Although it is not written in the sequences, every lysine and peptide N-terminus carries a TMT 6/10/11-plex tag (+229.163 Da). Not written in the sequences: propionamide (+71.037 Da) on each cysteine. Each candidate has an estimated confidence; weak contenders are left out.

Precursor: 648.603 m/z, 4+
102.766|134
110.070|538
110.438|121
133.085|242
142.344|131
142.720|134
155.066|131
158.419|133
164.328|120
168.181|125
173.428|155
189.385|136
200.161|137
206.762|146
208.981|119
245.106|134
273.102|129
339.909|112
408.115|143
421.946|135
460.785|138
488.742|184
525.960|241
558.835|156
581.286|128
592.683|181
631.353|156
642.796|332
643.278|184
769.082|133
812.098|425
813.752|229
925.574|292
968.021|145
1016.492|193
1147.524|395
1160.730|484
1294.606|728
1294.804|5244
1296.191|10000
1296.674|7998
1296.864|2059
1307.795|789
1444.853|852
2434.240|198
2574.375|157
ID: GMTPAEAEMHFLENAKK [0.90]
PTMs: only the fixed ones; Calculated monoisotopic mass: 2590.3856 Da; Matched intensity: 39%; Backbone bonds with an ion: 4 of 16
Matched peaks:
102.766|134 unassigned
110.070|538 Imm-H
110.438|121 unassigned
133.085|242 unassigned
142.344|131 unassigned
142.720|134 unassigned
155.066|131 unassigned
158.419|133 unassigned
164.328|120 unassigned
168.181|125 unassigned
173.428|155 unassigned
189.385|136 unassigned
200.161|137 unassigned
206.762|146 unassigned
208.981|119 unassigned
245.106|134 unassigned
273.102|129 unassigned
339.909|112 unassigned
408.115|143 unassigned
421.946|135 unassigned
460.785|138 unassigned
488.742|184 unassigned
525.960|241 unassigned
558.835|156 unassigned
581.286|128 unassigned
592.683|181 unassigned
631.353|156 unassigned
642.796|332 b10^2
643.278|184 unassigned
769.082|133 unassigned
812.098|425 unassigned
813.752|229 unassigned
925.574|292 unassigned
968.021|145 unassigned
1016.492|193 b8
1147.524|395 b9
1160.730|484 y6
1294.606|728 unassigned
1294.804|5244 unassigned
1296.191|10000 precursor^2
1296.674|7998 unassigned
1296.864|2059 unassigned
1307.795|789 y7
1444.853|852 y8
2434.240|198 unassigned
2574.375|157 unassigned

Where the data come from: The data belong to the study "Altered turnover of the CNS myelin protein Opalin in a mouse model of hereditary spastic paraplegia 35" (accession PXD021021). Sample: Mus musculus. Recorded for this sample: material: brain myelin; mixed conditions: wild type and FA2H knockout at 6, 13 and 17 months. The sample was digested using trypsin. Recorded on LTQ Orbitrap Velos. Multiply charged fragments may be listed at their singly charged m/z, since the data were charge-deconvoluted.